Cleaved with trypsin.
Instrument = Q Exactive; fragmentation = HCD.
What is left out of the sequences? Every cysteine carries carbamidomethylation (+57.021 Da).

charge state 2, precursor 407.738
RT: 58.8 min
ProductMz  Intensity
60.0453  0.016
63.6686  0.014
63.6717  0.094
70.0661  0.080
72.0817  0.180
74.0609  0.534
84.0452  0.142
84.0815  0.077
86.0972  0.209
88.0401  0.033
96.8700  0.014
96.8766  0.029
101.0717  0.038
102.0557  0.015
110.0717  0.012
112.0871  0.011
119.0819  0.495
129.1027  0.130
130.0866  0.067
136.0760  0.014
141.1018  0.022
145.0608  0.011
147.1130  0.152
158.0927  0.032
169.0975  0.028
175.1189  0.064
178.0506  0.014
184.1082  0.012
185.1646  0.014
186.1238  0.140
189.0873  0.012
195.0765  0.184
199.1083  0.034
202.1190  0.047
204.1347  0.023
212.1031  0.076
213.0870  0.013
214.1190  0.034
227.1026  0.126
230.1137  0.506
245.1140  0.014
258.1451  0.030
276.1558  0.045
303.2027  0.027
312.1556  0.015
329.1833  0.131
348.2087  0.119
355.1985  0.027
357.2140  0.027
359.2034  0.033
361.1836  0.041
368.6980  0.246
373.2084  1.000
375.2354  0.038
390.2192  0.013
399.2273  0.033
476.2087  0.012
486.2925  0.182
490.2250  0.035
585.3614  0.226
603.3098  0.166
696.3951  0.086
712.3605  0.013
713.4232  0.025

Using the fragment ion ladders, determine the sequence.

The 2+ precursor at m/z 407.738 corresponds to a neutral mass of 813.461 Da.

y ions in order from the C-terminus, measured from water plus a proton (19.018):
y1 147.1130: +128.0952 = K
y2 276.1558: +129.0428 = E
y3 373.2084: +97.0526 = P
y4 486.2925: +113.0841 = L/I
y5 585.3614: +99.0689 = V
y6 713.4232: +128.0618 = Q
Intact peptide (MH+) less the final y ion: 101.05 = T

b series, N-terminal end first, starting from the mass of a proton (1.007):
b2 230.1137: +229.1064 = a gap that could be Q + T
b3 329.1833: +99.0696 = V

Sequence matched: TQVIPEK (theoretical mass 813.460 Da). The steps do not tell L from I, so the letters chosen there are not shown by the ladders.

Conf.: 99%
Matched peaks:
373.21 → y3
74.06 → a1
230.11 → b2
585.36 → y5
86.10 → immonium L/I
486.29 → y4
72.08 → immonium V
147.11 → y1
84.05 → immonium E-H2O
329.18 → b3
129.10 → y1-H2O
227.10 → internal PE
348.21 → y6-H2O++
696.40 → y6-NH3
70.07 → immonium P
84.08 → immonium K-NH3
212.10 → b2-H2O
130.09 → y1-NH3
202.12 → a2
276.16 → y2
101.07 → immonium Q
199.11 → internal PE-CO
399.23 → parent-NH3++
258.15 → y2-H2O
357.21 → y6++
355.20 → y3-H2O
713.42 → y6
102.06 → immonium E
312.16 → b3-NH3
213.09 → b2-NH3